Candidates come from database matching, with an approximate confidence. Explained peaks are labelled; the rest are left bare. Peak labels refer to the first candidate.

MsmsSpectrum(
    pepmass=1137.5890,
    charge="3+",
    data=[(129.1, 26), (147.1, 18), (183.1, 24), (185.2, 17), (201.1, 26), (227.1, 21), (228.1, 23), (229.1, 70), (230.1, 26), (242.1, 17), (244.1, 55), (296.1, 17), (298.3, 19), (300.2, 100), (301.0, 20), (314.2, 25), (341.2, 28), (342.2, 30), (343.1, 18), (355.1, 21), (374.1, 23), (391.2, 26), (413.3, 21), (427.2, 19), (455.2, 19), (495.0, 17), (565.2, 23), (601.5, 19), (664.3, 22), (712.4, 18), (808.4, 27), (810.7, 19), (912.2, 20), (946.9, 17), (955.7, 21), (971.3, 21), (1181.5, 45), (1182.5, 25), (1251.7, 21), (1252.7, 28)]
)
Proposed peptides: unidentified
Measured neutral mass: 3409.745 Da

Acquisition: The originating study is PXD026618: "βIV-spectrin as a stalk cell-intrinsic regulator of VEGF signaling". The sample was sourced from Mus musculus. Experimental condition: material: endothelial cells. Spectra from Orbitrap Fusion Lumos. Fragment m/z values are accurate only to about 0.5.